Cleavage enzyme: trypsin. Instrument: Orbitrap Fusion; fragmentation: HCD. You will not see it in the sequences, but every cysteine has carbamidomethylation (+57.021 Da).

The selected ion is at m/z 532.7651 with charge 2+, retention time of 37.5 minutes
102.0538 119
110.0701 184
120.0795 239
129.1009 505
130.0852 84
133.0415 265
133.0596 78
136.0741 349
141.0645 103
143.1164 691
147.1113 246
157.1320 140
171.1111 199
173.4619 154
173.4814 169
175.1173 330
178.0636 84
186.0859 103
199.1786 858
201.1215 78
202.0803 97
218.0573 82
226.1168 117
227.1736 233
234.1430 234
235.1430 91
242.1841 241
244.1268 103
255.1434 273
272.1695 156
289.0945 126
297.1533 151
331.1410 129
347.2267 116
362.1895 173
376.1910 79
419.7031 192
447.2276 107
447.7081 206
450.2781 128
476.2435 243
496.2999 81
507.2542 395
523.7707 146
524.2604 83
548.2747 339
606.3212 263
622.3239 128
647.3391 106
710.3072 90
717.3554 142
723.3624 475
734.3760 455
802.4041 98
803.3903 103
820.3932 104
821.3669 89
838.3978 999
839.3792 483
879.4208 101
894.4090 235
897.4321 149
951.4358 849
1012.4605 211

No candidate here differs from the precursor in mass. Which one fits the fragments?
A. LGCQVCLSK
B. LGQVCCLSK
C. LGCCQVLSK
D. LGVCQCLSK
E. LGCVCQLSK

(A)
Number of matched b and y ions: 11 for A, 8 for B, 9 for C, 8 for D and 9 for E.

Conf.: secure, 99%
Marked peaks: y1-H2O 129.10, y1-NH3 130.09, imm C(cam) 133.04, a2 143.12, y1 147.11, b2 171.11, y2 234.14, b3 331.14, y3 347.23, y7²⁺ 447.71, y4 507.25, y5 606.32, y6-NH3 717.36, y6 734.38, y7 894.41, y8 951.44